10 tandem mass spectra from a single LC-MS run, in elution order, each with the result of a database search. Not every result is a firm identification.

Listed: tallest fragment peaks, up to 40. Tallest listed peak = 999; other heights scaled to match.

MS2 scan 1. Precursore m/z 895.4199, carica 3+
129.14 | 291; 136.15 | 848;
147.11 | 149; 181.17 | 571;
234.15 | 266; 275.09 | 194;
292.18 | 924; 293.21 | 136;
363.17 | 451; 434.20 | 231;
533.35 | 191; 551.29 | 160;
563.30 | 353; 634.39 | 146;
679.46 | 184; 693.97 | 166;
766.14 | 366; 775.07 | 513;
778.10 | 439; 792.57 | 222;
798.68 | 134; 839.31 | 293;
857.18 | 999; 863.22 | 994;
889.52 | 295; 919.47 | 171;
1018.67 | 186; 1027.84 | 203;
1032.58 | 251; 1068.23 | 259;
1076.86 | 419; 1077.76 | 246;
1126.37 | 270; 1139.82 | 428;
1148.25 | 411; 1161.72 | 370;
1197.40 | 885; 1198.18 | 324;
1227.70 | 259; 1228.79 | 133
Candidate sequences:
  YQAAVSKQSS[+79.9663]PASYTNELKTSESK, low
  YQAAVS[+79.9663]KQSSPASYTNELKTSESK, very low
  YQAAVSKQS[+79.9663]SPASYTNELKTSESK, very low
The site of the modification is ambiguous.
From protein: LIM domain and actin-binding protein 1 (Lima1, Q9ERG0) | Residues: 274-297
Labelled peaks (best match):
129.14 | 291 (y_1-H2O); 136.15 | 848 (Y immonium);
147.11 | 149 (y_1); 181.17 | 571 (unassigned);
234.15 | 266 (y_2); 275.09 | 194 (b_2-NH3);
292.18 | 924 (b_2); 293.21 | 136 (unassigned);
363.17 | 451 (y_3 or b_3); 434.20 | 231 (b_4);
533.35 | 191 (b_5); 551.29 | 160 (y_5);
563.30 | 353 (unassigned); 634.39 | 146 (unassigned);
679.46 | 184 (y_6); 693.97 | 166 (y_12²⁺);
766.14 | 366 (unassigned); 775.07 | 513 (unassigned);
778.10 | 439 (y_14²⁺); 792.57 | 222 (y_7 or y_22-H2O³⁺);
798.68 | 134 (y_22³⁺); 839.31 | 293 (unassigned);
857.18 | 999 (unassigned); 863.22 | 994 (precursor-H3PO4³⁺);
889.52 | 295 (precursor-H2O³⁺); 919.47 | 171 (unassigned);
1018.67 | 186 (b_19-H3PO4²⁺); 1027.84 | 203 (y_19-H3PO4²⁺);
1032.58 | 251 (b_10-H3PO4); 1068.23 | 259 (unassigned);
1076.86 | 419 (y_19²⁺); 1077.76 | 246 (unassigned);
1126.37 | 270 (y_20²⁺); 1139.82 | 428 (unassigned);
1148.25 | 411 (y_22-H3PO4²⁺); 1161.72 | 370 (y_21²⁺ or b_21²⁺);
1197.40 | 885 (y_22²⁺); 1198.18 | 324 (unassigned);
1227.70 | 259 (unassigned); 1228.79 | 133 (unassigned)

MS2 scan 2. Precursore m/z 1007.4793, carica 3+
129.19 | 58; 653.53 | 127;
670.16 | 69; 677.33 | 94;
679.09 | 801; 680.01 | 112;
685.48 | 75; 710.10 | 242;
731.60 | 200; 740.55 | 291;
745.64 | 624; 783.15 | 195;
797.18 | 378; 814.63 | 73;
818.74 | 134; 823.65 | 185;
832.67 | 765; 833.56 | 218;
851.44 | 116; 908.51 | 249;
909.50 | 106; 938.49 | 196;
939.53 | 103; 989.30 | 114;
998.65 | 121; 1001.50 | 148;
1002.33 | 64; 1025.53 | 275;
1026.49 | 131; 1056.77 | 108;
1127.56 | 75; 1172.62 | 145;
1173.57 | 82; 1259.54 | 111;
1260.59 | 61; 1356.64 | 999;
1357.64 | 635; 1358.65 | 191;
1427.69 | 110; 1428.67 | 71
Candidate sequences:
  SSPKEELHPTASSQLAPSFSSSSSSSSGPR selected as M+1, fairly high
Formula: C125H199N37O50 | Calculated monoisotopic mass: 3018.4167 Da | Share of listed intensity explained: 73% | From protein: Signal-induced proliferation-associated 1-like protein 1 (Sipa1l1, Q8C0T5) | Residues: 1421-1450 | Residues whose order the peaks leave open: S1-H8, P9-Q14, S24-R30
Labelled peaks:
129.19 | 58 (unassigned); 653.53 | 127 (unassigned);
670.16 | 69 (unassigned); 677.33 | 94 (y_7);
679.09 | 801 (y_14²⁺); 680.01 | 112 (unassigned);
685.48 | 75 (unassigned); 710.10 | 242 (unassigned);
731.60 | 200 (b_14-H2O²⁺); 740.55 | 291 (b_14²⁺);
745.64 | 624 (unassigned); 783.15 | 195 (unassigned);
797.18 | 378 (b_15²⁺); 814.63 | 73 (unassigned);
818.74 | 134 (unassigned); 823.65 | 185 (b_16-H2O²⁺);
832.67 | 765 (b_16²⁺); 833.56 | 218 (unassigned);
851.44 | 116 (y_9); 908.51 | 249 (b_8);
909.50 | 106 (b_8 isotope); 938.49 | 196 (y_10);
939.53 | 103 (y_10 isotope); 989.30 | 114 (b_19-H2O²⁺);
998.65 | 121 (unassigned); 1001.50 | 148 (precursor-H2O³⁺);
1002.33 | 64 (unassigned); 1025.53 | 275 (y_11);
1026.49 | 131 (y_11 isotope); 1056.77 | 108 (y_22²⁺);
1127.56 | 75 (unassigned); 1172.62 | 145 (y_12);
1173.57 | 82 (y_12 isotope); 1259.54 | 111 (y_13);
1260.59 | 61 (y_13 isotope); 1356.64 | 999 (y_14);
1357.64 | 635 (y_14 isotope); 1358.65 | 191 (unassigned);
1427.69 | 110 (y_15); 1428.67 | 71 (y_15 isotope)

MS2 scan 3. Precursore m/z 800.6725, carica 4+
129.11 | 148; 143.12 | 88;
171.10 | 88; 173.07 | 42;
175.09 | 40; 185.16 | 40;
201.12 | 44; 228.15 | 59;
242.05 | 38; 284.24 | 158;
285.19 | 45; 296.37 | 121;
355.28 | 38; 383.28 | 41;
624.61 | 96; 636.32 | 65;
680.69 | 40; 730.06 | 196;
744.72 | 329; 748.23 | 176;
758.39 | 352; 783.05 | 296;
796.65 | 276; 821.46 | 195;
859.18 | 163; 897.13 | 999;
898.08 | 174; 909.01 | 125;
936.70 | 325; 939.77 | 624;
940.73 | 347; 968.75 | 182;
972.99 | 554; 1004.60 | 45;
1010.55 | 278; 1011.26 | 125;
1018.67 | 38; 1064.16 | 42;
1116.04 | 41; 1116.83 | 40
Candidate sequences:
  AVIVKNIDDGTSDRPYSHALVAGIDRYPR selected as M+1, fairly high
Formula: C140H224N42O44 | Calculated monoisotopic mass: 3197.6582 Da | Share of listed intensity explained: 57% | From protein: Large ribosomal subunit protein eL27 (Rpl27, P61358) | Residues: 23-51 | Residues whose order the peaks leave open: A1-V2, G10-D13, R14-D25, R26-P28
Labelled peaks:
129.11 | 148 (unassigned); 143.12 | 88 (a_2);
171.10 | 88 (b_2); 173.07 | 42 (unassigned);
175.09 | 40 (y_1); 185.16 | 40 (unassigned);
201.12 | 44 (unassigned); 228.15 | 59 (unassigned);
242.05 | 38 (unassigned); 284.24 | 158 (b_3);
285.19 | 45 (unassigned); 296.37 | 121 (y_4²⁺);
355.28 | 38 (a_4); 383.28 | 41 (b_4);
624.61 | 96 (y_16³⁺); 636.32 | 65 (unassigned);
680.69 | 40 (unassigned); 730.06 | 196 (unassigned);
744.72 | 329 (y_20³⁺); 748.23 | 176 (unassigned);
758.39 | 352 (unassigned); 783.05 | 296 (unassigned);
796.65 | 276 (unassigned); 821.46 | 195 (y_22³⁺);
859.18 | 163 (y_23³⁺); 897.13 | 999 (y_24³⁺);
898.08 | 174 (unassigned); 909.01 | 125 (unassigned);
936.70 | 325 (unassigned); 939.77 | 624 (y_25³⁺);
940.73 | 347 (unassigned); 968.75 | 182 (b_9);
972.99 | 554 (y_26³⁺); 1004.60 | 45 (unassigned);
1010.55 | 278 (y_27³⁺); 1011.26 | 125 (unassigned);
1018.67 | 38 (unassigned); 1064.16 | 42 (unassigned);
1116.04 | 41 (y_20²⁺); 1116.83 | 40 (unassigned)

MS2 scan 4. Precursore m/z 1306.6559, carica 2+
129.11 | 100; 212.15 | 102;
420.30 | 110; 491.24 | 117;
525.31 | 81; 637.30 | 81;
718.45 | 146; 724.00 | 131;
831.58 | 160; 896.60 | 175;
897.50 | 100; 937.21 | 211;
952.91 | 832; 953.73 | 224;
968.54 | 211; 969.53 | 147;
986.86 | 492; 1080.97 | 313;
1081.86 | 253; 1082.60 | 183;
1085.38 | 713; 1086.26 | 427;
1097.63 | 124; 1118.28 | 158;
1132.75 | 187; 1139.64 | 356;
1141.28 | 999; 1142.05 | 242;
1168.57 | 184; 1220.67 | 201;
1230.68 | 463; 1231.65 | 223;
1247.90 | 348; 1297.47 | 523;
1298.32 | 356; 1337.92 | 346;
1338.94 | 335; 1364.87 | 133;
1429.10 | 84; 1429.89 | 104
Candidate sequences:
  TASAPNLAETEKETAEHLNLAGTSR selected as M+1, fairly high
Formula: C108H179N33O42 | Calculated monoisotopic mass: 2610.2885 Da | Share of listed intensity explained: 38% | From protein: Liprin-beta-1 (Ppfibp1, Q8C8U0) | Residues: 498-522 | Residues whose order the peaks leave open: T1-A4, P5-E11, K12-T14, N19-L20, G22-R25
Labelled peaks:
129.11 | 100 (unassigned); 212.15 | 102 (unassigned);
420.30 | 110 (y_4); 491.24 | 117 (y_5);
525.31 | 81 (b_6-NH3); 637.30 | 81 (b_7-H2O);
718.45 | 146 (y_7); 724.00 | 131 (unassigned);
831.58 | 160 (y_8); 896.60 | 175 (unassigned);
897.50 | 100 (unassigned); 937.21 | 211 (unassigned);
952.91 | 832 (unassigned); 953.73 | 224 (unassigned);
968.54 | 211 (y_9); 969.53 | 147 (y_9 isotope);
986.86 | 492 (unassigned); 1080.97 | 313 (unassigned);
1081.86 | 253 (unassigned); 1082.60 | 183 (unassigned);
1085.38 | 713 (b_11); 1086.26 | 427 (b_11 isotope);
1097.63 | 124 (y_10); 1118.28 | 158 (unassigned);
1132.75 | 187 (unassigned); 1139.64 | 356 (unassigned);
1141.28 | 999 (y_21²⁺); 1142.05 | 242 (unassigned);
1168.57 | 184 (y_11); 1220.67 | 201 (unassigned);
1230.68 | 463 (unassigned); 1231.65 | 223 (unassigned);
1247.90 | 348 (unassigned); 1297.47 | 523 (precursor-H2O²⁺);
1298.32 | 356 (unassigned); 1337.92 | 346 (unassigned);
1338.94 | 335 (unassigned); 1364.87 | 133 (unassigned);
1429.10 | 84 (unassigned); 1429.89 | 104 (unassigned)

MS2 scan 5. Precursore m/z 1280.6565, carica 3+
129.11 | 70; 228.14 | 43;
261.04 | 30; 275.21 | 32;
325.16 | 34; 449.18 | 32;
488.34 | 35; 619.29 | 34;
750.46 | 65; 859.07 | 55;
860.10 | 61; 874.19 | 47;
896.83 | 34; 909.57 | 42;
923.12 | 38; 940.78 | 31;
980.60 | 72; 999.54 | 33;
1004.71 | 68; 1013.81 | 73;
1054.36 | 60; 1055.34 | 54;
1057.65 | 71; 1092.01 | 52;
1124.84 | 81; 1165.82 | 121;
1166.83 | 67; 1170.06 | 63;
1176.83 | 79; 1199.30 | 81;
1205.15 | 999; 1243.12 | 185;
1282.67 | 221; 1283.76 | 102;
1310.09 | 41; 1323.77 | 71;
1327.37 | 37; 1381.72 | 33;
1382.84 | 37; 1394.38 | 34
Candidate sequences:
  INPYMSSPCHIEMILTEKEQIVPKPEEEVAQKK selected as M+1, fairly high
Formula: C169H276N42O53S3 | Calculated monoisotopic mass: 3837.9355 Da | Share of listed intensity explained: 29% | Residues whose order the peaks leave open: S6-E17, K18-I21, P23-K24, P25-Q31
Labelled peaks:
129.11 | 70 (y_1-H2O); 228.14 | 43 (b_2);
261.04 | 30 (unassigned); 275.21 | 32 (y_2);
325.16 | 34 (b_3); 449.18 | 32 (unassigned);
488.34 | 35 (b_4); 619.29 | 34 (b_5);
750.46 | 65 (unassigned); 859.07 | 55 (unassigned);
860.10 | 61 (unassigned); 874.19 | 47 (unassigned);
896.83 | 34 (unassigned); 909.57 | 42 (unassigned);
923.12 | 38 (unassigned); 940.78 | 31 (y_16²⁺);
980.60 | 72 (b_17²⁺); 999.54 | 33 (unassigned);
1004.71 | 68 (unassigned); 1013.81 | 73 (unassigned);
1054.36 | 60 (unassigned); 1055.34 | 54 (unassigned);
1057.65 | 71 (y_9); 1092.01 | 52 (unassigned);
1124.84 | 81 (unassigned); 1165.82 | 121 (unassigned);
1166.83 | 67 (unassigned); 1170.06 | 63 (unassigned);
1176.83 | 79 (unassigned); 1199.30 | 81 (unassigned);
1205.15 | 999 (unassigned); 1243.12 | 185 (y_32³⁺);
1282.67 | 221 (y_11); 1283.76 | 102 (y_11 isotope);
1310.09 | 41 (unassigned); 1323.77 | 71 (unassigned);
1327.37 | 37 (unassigned); 1381.72 | 33 (y_12);
1382.84 | 37 (b_24-H2O²⁺); 1394.38 | 34 (unassigned)

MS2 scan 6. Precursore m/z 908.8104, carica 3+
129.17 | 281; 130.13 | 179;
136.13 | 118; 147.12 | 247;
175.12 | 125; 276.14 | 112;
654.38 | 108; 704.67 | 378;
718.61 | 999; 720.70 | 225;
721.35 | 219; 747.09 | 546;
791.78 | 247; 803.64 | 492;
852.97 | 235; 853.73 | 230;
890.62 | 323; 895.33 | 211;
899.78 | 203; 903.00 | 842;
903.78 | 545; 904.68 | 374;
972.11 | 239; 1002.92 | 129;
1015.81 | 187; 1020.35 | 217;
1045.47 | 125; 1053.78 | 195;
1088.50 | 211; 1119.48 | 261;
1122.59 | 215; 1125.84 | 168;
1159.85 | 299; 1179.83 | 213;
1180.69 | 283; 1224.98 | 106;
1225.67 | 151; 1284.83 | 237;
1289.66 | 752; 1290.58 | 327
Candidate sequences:
  RGILTLKYPIEHGIITNWD[-18.0106]DMEK, very low
  RGILTLKYPIEHGIITNWDD[-18.0106]MEK, very low
The site of the modification is ambiguous.
Labelled peaks (best match):
129.17 | 281 (a_1 or y_1-H2O); 130.13 | 179 (unassigned);
136.13 | 118 (Y immonium); 147.12 | 247 (y_1);
175.12 | 125 (unassigned); 276.14 | 112 (y_2);
654.38 | 108 (b_6); 704.67 | 378 (unassigned);
718.61 | 999 (unassigned); 720.70 | 225 (y_12²⁺);
721.35 | 219 (unassigned); 747.09 | 546 (unassigned);
791.78 | 247 (unassigned); 803.64 | 492 (unassigned);
852.97 | 235 (b_15²⁺); 853.73 | 230 (unassigned);
890.62 | 323 (y_15²⁺); 895.33 | 211 (unassigned);
899.78 | 203 (unassigned); 903.00 | 842 (precursor-H2O³⁺);
903.78 | 545 (unassigned); 904.68 | 374 (unassigned);
972.11 | 239 (y_16²⁺); 1002.92 | 129 (unassigned);
1015.81 | 187 (unassigned); 1020.35 | 217 (y_8);
1045.47 | 125 (unassigned); 1053.78 | 195 (b_18²⁺);
1088.50 | 211 (unassigned); 1119.48 | 261 (unassigned);
1122.59 | 215 (unassigned); 1125.84 | 168 (unassigned);
1159.85 | 299 (b_20²⁺); 1179.83 | 213 (unassigned);
1180.69 | 283 (unassigned); 1224.98 | 106 (b_21²⁺);
1225.67 | 151 (unassigned); 1284.83 | 237 (b_11 or y_22²⁺);
1289.66 | 752 (b_22²⁺); 1290.58 | 327 (unassigned)

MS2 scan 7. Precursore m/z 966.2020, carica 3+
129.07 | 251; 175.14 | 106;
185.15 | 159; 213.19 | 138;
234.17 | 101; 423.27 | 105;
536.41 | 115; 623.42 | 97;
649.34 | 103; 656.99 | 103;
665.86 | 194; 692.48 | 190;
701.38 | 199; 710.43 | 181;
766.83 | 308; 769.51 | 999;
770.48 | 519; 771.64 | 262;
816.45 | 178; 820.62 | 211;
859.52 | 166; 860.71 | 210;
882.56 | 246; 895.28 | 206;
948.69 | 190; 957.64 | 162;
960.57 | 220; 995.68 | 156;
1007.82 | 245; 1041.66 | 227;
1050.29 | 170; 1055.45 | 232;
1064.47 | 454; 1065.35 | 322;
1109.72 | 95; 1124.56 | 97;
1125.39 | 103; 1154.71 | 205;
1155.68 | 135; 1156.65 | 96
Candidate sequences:
  SSGTSTKPLPVVKESSSDLLLPPDIISK selected as M+1, fairly high
Formula: C128H219N31O44 | Calculated monoisotopic mass: 2894.5852 Da | Share of listed intensity explained: 45% | From protein: Zinc finger protein 318 (Znf318, Q99PP2) | Residues: 1406-1433 | Residues whose order the peaks leave open: G3-K7, P8-L9, P10-V12, K13-L19, P22-I26, S27-K28
Labelled peaks:
129.07 | 251 (y_1-H2O); 175.14 | 106 (b_2);
185.15 | 159 (unassigned); 213.19 | 138 (unassigned);
234.17 | 101 (y_2); 423.27 | 105 (unassigned);
536.41 | 115 (unassigned); 623.42 | 97 (unassigned);
649.34 | 103 (b_7); 656.99 | 103 (unassigned);
665.86 | 194 (unassigned); 692.48 | 190 (unassigned);
701.38 | 199 (unassigned); 710.43 | 181 (unassigned);
766.83 | 308 (unassigned); 769.51 | 999 (y_7);
770.48 | 519 (y_7 isotope); 771.64 | 262 (unassigned);
816.45 | 178 (unassigned); 820.62 | 211 (unassigned);
859.52 | 166 (b_9); 860.71 | 210 (unassigned);
882.56 | 246 (y_8); 895.28 | 206 (unassigned);
948.69 | 190 (unassigned); 957.64 | 162 (unassigned);
960.57 | 220 (unassigned); 995.68 | 156 (y_9);
1007.82 | 245 (b_20²⁺); 1041.66 | 227 (unassigned);
1050.29 | 170 (unassigned); 1055.45 | 232 (unassigned);
1064.47 | 454 (b_21²⁺); 1065.35 | 322 (unassigned);
1109.72 | 95 (unassigned); 1124.56 | 97 (y_21²⁺);
1125.39 | 103 (unassigned); 1154.71 | 205 (b_12);
1155.68 | 135 (b_12 isotope); 1156.65 | 96 (unassigned)

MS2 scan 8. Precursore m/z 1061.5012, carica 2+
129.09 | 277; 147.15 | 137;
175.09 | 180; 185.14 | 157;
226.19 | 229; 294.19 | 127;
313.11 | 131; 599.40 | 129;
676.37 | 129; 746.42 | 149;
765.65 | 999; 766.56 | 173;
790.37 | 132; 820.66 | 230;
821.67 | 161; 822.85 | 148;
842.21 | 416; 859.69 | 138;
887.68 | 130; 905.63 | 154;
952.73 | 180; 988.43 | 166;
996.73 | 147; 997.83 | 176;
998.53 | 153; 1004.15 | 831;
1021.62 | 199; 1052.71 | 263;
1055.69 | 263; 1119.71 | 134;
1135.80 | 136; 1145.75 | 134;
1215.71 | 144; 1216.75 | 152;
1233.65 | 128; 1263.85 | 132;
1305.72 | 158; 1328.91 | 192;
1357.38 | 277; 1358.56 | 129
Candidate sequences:
  SMEEDPQTSKEIFGFTFK selected as M+1, high
Formula: C95H141N21O32S | Calculated monoisotopic mass: 2119.9772 Da | Share of listed intensity explained: 28% | From protein: DNA-dependent protein kinase catalytic subunit (Prkdc, P97313) | Residues: 237-254 | Residues whose order the peaks leave open: S1-E3, E4-D5, P6-K10, F15-T16
Labelled peaks:
129.09 | 277 (y_1-H2O); 147.15 | 137 (y_1);
175.09 | 180 (unassigned); 185.14 | 157 (unassigned);
226.19 | 229 (unassigned); 294.19 | 127 (y_2);
313.11 | 131 (unassigned); 599.40 | 129 (y_5);
676.37 | 129 (unassigned); 746.42 | 149 (y_6);
765.65 | 999 (y_13²⁺); 766.56 | 173 (unassigned);
790.37 | 132 (b_14²⁺); 820.66 | 230 (unassigned);
821.67 | 161 (unassigned); 822.85 | 148 (unassigned);
842.21 | 416 (unassigned); 859.69 | 138 (y_7);
887.68 | 130 (y_15²⁺); 905.63 | 154 (unassigned);
952.73 | 180 (unassigned); 988.43 | 166 (y_8);
996.73 | 147 (unassigned); 997.83 | 176 (unassigned);
998.53 | 153 (unassigned); 1004.15 | 831 (unassigned);
1021.62 | 199 (unassigned); 1052.71 | 263 (unassigned);
1055.69 | 263 (unassigned); 1119.71 | 134 (unassigned);
1135.80 | 136 (unassigned); 1145.75 | 134 (unassigned);
1215.71 | 144 (unassigned); 1216.75 | 152 (unassigned);
1233.65 | 128 (unassigned); 1263.85 | 132 (unassigned);
1305.72 | 158 (unassigned); 1328.91 | 192 (unassigned);
1357.38 | 277 (unassigned); 1358.56 | 129 (unassigned)

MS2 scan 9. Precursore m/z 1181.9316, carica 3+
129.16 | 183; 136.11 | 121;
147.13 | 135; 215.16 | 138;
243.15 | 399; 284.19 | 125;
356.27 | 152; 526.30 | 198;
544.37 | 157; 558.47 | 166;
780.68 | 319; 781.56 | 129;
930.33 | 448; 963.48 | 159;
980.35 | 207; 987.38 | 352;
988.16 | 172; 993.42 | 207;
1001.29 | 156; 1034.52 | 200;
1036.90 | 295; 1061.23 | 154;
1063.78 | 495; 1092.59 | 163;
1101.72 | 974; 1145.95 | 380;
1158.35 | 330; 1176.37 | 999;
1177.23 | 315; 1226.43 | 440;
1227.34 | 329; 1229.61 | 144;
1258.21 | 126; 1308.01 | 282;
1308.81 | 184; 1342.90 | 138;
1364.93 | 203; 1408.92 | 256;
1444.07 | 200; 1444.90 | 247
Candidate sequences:
  IEISTIASNYHLEVNPSDAGNSDRVVIQ[+0.9840]EMLK, very low
  IEISTIASNYHLEVN[+0.9840]PSDAGNSDRVVIQEMLK, very low
  IEISTIASNYHLEVNPSDAGN[+0.9840]SDRVVIQEMLK, very low
The site of the modification is ambiguous.
From protein: Replication factor C subunit 3 (Rfc3, Q8R323) | Residues: 82-113
Labelled peaks (best match):
129.16 | 183 (y_1-H2O); 136.11 | 121 (Y immonium);
147.13 | 135 (y_1); 215.16 | 138 (a_2);
243.15 | 399 (b_2); 284.19 | 125 (unassigned);
356.27 | 152 (b_3); 526.30 | 198 (b_5-H2O);
544.37 | 157 (b_5); 558.47 | 166 (unassigned);
780.68 | 319 (unassigned); 781.56 | 129 (unassigned);
930.33 | 448 (y_17²⁺); 963.48 | 159 (y_26³⁺);
980.35 | 207 (unassigned); 987.38 | 352 (y_18²⁺);
988.16 | 172 (unassigned); 993.42 | 207 (unassigned);
1001.29 | 156 (unassigned); 1034.52 | 200 (y_28³⁺);
1036.90 | 295 (y_19²⁺); 1061.23 | 154 (unassigned);
1063.78 | 495 (y_29³⁺); 1092.59 | 163 (b_10);
1101.72 | 974 (y_20²⁺); 1145.95 | 380 (unassigned);
1158.35 | 330 (y_21²⁺); 1176.37 | 999 (precursor-H2O³⁺);
1177.23 | 315 (unassigned); 1226.43 | 440 (y_22²⁺);
1227.34 | 329 (unassigned); 1229.61 | 144 (b_11);
1258.21 | 126 (unassigned); 1308.01 | 282 (y_23²⁺);
1308.81 | 184 (unassigned); 1342.90 | 138 (unassigned);
1364.93 | 203 (y_24²⁺); 1408.92 | 256 (y_25²⁺);
1444.07 | 200 (y_26²⁺); 1444.90 | 247 (unassigned)

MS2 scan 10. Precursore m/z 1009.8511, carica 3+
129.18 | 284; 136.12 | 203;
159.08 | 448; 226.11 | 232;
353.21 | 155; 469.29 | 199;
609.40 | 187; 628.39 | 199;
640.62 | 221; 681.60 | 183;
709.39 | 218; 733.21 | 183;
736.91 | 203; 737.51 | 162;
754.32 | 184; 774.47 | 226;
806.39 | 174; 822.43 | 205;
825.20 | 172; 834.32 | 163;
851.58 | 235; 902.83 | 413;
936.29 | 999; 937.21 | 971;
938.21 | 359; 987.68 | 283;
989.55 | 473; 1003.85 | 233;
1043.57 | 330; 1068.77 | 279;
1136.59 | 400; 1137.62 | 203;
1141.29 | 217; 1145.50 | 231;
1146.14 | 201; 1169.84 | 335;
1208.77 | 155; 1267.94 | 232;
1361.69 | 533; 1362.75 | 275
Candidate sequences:
  GTLKGHN[+0.9840]GWVTQIATTPQFPDMILSASR, medium
Labelled peaks:
129.18 | 284 (unassigned); 136.12 | 203 (unassigned);
159.08 | 448 (unassigned); 226.11 | 232 (unassigned);
353.21 | 155 (unassigned); 469.29 | 199 (unassigned);
609.40 | 187 (unassigned); 628.39 | 199 (y_6-H2O);
640.62 | 221 (unassigned); 681.60 | 183 (y_12²⁺);
709.39 | 218 (b_7); 733.21 | 183 (b_14²⁺);
736.91 | 203 (unassigned); 737.51 | 162 (unassigned);
754.32 | 184 (unassigned); 774.47 | 226 (b_15-H2O²⁺);
806.39 | 174 (unassigned); 822.43 | 205 (unassigned);
825.20 | 172 (b_16-H2O²⁺); 834.32 | 163 (b_16²⁺);
851.58 | 235 (unassigned); 902.83 | 413 (unassigned);
936.29 | 999 (unassigned); 937.21 | 971 (unassigned);
938.21 | 359 (unassigned); 987.68 | 283 (unassigned);
989.55 | 473 (y_9); 1003.85 | 233 (precursor-H2O³⁺);
1043.57 | 330 (unassigned); 1068.77 | 279 (b_20²⁺);
1136.59 | 400 (y_10); 1137.62 | 203 (y_10 isotope);
1141.29 | 217 (unassigned); 1145.50 | 231 (unassigned);
1146.14 | 201 (unassigned); 1169.84 | 335 (unassigned);
1208.77 | 155 (y_22-H2O²⁺); 1267.94 | 232 (unassigned);
1361.69 | 533 (y_12); 1362.75 | 275 (y_12 isotope)

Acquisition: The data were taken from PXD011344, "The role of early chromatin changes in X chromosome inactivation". Species of origin: Mus musculus. Conditions of this sample: strain: TX1072 female embryonic stem cell line or derived clone; material: embryonic stem cell nuclear extract; extract: anti-FLAG immunoprecipitation, on-bead digest. The protease used was trypsin. MS/MS on Orbitrap Fusion, fragmentation by HCD. Fragment masses are of low resolution, good to about 0.5 m/z.